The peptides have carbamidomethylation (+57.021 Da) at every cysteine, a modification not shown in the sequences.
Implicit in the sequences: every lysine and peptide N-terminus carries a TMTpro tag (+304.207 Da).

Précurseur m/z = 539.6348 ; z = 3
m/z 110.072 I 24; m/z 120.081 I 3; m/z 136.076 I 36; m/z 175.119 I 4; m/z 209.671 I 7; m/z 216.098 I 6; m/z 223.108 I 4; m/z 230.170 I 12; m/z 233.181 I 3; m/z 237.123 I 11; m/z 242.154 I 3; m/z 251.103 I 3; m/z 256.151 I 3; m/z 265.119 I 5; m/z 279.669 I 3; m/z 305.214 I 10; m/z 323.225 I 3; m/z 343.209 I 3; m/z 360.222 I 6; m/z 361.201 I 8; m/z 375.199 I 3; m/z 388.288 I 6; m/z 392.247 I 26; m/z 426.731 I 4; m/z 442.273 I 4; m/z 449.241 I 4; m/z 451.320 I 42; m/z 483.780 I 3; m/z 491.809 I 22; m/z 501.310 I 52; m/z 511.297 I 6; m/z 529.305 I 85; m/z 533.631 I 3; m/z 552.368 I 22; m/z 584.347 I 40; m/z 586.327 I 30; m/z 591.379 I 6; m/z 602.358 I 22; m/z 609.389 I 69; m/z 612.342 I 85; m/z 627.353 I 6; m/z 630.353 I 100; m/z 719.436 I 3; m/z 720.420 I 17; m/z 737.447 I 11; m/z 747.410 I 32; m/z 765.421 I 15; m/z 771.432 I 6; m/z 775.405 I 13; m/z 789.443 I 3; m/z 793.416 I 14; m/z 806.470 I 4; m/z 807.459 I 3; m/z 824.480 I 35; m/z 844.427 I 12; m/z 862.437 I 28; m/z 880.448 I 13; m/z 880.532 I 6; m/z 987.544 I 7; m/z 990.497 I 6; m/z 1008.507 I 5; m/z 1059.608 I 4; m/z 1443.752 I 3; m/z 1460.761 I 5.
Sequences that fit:
* SHTYSQGTK | 0.99
Calculated mass: 1615.8815 Da | Error: +0.7 ppm | Backbone bonds with an ion: 8 of 8 | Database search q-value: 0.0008 | Source protein: Hydroxyacid-oxoacid transhydrogenase, mitochondrial (ADHFE1, A0A9F2KVH1) | Termini: one end was not made by the enzyme | Order not fixed by the main ion series: none
Fragment ions: immonium H (110.07), immonium Y (136.08), SQ internal (216.10), YS-CO internal (223.11), TY-CO internal (237.12), YS internal (251.10), b2-H2O++ (256.15), TY internal (265.12), whole tag (305.21), y4-H2O++ (360.22), b1 (392.25), y1 (451.32), a2 (501.31), b2-H2O (511.30), b2 (529.31), p-H2O+++ (533.63), y2 (552.37), y3-H2O (591.38), a3 (602.36), y3 (609.39), b3-H2O (612.34), b3 (630.35), y4-H2O (719.44), y4-NH3 (720.42), y4 (737.45), a4 (765.42), b4-H2O (775.41), b4 (793.42), y5-H2O (806.47), y5-NH3 (807.46), y5 (824.48), b5-H2O (862.44), b5 (880.45), y6 (987.54), b6-H2O (990.50), b6 (1008.51)

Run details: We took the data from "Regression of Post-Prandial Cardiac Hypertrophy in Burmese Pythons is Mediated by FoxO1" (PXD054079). Source species: Python bivittatus. Conditions of this sample: material: heart ventricle tissue; mixed: pooled feeding timepoints (TMT multiplex). The proteins underwent trypsin digestion. Recorded on Q Exactive HF-X. Charge deconvolution was applied to those fragments whose charge was readable.